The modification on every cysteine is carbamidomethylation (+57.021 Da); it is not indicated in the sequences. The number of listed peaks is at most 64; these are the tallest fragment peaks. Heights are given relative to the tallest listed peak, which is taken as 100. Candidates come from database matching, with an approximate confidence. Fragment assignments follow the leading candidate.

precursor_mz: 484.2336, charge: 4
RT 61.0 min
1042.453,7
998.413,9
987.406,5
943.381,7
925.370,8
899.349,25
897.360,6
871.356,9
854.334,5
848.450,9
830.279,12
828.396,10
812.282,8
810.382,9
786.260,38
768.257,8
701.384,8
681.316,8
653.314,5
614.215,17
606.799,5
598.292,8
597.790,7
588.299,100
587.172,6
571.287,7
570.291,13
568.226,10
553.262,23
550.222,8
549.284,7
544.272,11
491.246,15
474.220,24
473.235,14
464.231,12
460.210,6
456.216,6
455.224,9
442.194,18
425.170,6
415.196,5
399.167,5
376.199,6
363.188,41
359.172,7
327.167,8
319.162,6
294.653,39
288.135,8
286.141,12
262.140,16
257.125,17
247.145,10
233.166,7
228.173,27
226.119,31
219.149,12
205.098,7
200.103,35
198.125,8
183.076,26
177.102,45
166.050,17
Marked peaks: 177.102 -> int. GF-CO, 183.076 -> b2-NH3, 198.125 -> int. PQ-CO, 200.103 -> b2, 205.098 -> int. GF, 219.149 -> int. VF-CO, 226.119 -> int. PQ, 247.145 -> int. VF, 257.125 -> b3, 262.140 -> y2, 286.141 -> y5-NH3++, 294.653 -> y5++, 327.167 -> int. PQT, 363.188 -> y3, 442.194 -> int. PQTD, 473.235 -> y4-H2O, 474.220 -> y4-NH3, 491.246 -> y4, 570.291 -> y5-H2O, 588.299 -> y5, 701.384 -> y6, 848.450 -> y7, 987.406 -> b9
Assignment: AQGFTEDTIVFLPQTDK + an aluminium ion in place of three protons (+23.958 Da) (site open)
P(correct): 0.90
Protein: Prostaglandin-H2 D-isomerase (PTGDS, P41222)

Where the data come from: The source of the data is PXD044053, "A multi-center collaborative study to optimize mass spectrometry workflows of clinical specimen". Species sampled: Homo sapiens. Proteins were subjected to digestion with trypsin. Fragmentation = HCD.